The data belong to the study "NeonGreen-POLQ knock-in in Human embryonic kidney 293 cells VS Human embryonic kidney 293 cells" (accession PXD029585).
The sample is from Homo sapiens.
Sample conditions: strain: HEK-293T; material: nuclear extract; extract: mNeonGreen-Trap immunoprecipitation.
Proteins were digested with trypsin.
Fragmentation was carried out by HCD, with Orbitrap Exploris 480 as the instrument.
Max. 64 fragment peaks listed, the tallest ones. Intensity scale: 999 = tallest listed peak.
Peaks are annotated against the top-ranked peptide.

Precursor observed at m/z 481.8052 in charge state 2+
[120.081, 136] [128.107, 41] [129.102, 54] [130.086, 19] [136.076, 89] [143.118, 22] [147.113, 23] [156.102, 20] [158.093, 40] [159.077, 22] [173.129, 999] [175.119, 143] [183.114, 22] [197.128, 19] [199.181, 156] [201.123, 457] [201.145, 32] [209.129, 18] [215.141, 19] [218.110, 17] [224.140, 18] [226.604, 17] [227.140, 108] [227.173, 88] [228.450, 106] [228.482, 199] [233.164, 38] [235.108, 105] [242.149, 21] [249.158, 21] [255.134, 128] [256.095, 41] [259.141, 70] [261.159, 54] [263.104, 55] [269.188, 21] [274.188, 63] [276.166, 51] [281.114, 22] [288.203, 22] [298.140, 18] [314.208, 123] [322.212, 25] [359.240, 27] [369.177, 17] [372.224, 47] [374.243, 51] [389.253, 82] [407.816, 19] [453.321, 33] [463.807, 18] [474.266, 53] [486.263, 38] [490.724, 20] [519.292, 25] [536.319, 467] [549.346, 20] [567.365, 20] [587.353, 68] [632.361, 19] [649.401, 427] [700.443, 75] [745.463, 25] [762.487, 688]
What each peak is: 120.081 imm F; 158.093 y1-NH3; 173.129 a2; 175.119 y1; 183.114 b2-H2O; 197.128 int LT-H2O; 199.181 int IL-CO; 201.123 b2; 215.141 int LT; 227.173 int IL; 233.164 int LF-CO; 259.141 y2-NH3; 261.159 int LF; 276.166 y2; 314.208 b3; 372.224 y3-NH3; 374.243 int LLF; 389.253 y3; 519.292 y4-NH3; 536.319 y4; 649.401 y5; 745.463 y6-NH3; 762.487 y6
Top candidate: SILLFLTR
Chance of being right: 0.99
Mods: none | Molecular formula: C46H79N11O11 | Theoretical neutral mass: 961.5961 Da | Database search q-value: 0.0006 | From protein: Transmembrane protein 39B (TMEM39B, Q9GZU3) | Location: 157-164 | Organism: Homo sapiens | Residues the ladder does not order: S1-I2